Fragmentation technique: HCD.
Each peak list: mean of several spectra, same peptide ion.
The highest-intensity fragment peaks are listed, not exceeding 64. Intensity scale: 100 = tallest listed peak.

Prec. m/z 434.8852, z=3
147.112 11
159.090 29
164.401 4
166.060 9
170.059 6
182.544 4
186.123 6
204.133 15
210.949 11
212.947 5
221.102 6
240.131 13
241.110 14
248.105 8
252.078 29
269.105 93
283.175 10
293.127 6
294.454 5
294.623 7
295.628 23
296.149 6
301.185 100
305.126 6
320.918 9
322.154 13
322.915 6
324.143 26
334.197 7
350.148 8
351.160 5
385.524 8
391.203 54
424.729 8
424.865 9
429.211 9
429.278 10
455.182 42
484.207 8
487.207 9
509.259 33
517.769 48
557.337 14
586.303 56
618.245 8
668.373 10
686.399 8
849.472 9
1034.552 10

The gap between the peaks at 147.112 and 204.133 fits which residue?
The peaks are 57.021 apart, matching glycine (G) with residue mass 57.021.

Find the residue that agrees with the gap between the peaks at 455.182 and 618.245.
It works out to 163.063, which fits tyrosine (Y) (residue mass 163.063).

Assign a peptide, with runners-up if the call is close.
MHWYQQKPGK (99%)

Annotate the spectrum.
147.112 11 y1
159.090 29 immonium W
164.401 4 ?
166.060 9 ?
170.059 6 ?
182.544 4 ?
186.123 6 y2-H2O
204.133 15 y2
210.949 11 ?
212.947 5 ?
221.102 6 ?
240.131 13 ?
241.110 14 a2
248.105 8 ?
252.078 29 ?
269.105 93 b2
283.175 10 y3-H2O
293.127 6 ?
294.454 5 ?
294.623 7 ?
295.628 23 ?
296.149 6 int. HW-CO
301.185 100 y3
305.126 6 ?
320.918 9 ?
322.154 13 int. WY-CO
322.915 6 ?
324.143 26 int. HW
334.197 7 ?
350.148 8 int. WY
351.160 5 ?
385.524 8 ?
391.203 54 y9(3+)
424.729 8 y7(2+)
424.865 9 ?
429.211 9 p-NH3(3+)
429.278 10 y4
455.182 42 b3
484.207 8 ?
487.207 9 int. HWY
509.259 33 y8-NH3(2+)
517.769 48 y8(2+)
557.337 14 y5
586.303 56 y9(2+)
618.245 8 b4
668.373 10 y6-NH3
686.399 8 ?
849.472 9 ?
1034.552 10 ?